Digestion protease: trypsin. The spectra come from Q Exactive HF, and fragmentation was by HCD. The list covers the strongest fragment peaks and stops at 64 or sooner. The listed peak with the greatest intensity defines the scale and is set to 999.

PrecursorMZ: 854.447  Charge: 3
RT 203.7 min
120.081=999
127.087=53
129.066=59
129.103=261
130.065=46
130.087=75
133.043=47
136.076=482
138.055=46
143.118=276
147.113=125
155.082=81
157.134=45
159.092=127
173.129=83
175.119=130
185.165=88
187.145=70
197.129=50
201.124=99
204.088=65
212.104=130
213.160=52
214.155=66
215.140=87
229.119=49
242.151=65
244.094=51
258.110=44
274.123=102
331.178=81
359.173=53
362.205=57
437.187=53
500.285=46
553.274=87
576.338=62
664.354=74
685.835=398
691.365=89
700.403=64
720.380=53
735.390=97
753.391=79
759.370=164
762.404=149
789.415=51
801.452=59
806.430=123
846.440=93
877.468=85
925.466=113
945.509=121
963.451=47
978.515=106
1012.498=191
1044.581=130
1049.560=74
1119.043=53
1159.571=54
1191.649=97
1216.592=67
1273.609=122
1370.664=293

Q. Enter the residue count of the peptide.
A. Residue count: 25.

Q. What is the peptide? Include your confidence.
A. {"ITLDAFQGVVFPGGFSYADTLGSAK": "secure"}

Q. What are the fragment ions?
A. 120.081 [imm. F], 127.087 [internal PG-28], 129.103 [y1-18], 130.087 [y1-17], 136.076 [imm. Y], 147.113 [y1], 155.082 [internal PG], 187.145 [a2], 197.129 [b2-18], 201.124 [y2-17], 212.104 [internal PGG], 215.140 [b2], 229.119 [internal LD], 359.173 [internal FPGG], 362.205 [y4], 576.338 [y6], 685.835 [y14^2], 691.365 [y7], 759.370 [y15^2], 762.404 [y8], 789.415 [b7], 846.440 [b8], 925.466 [y9], 945.509 [b9], 1012.498 [y10], 1044.581 [b10], 1159.571 [y11], 1191.649 [b11], 1216.592 [y12], 1273.609 [y13], 1370.664 [y14]

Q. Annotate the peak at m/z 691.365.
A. mz=691.365; ion=y7; description=the last 7 residues (DTLGSAK), charge 1+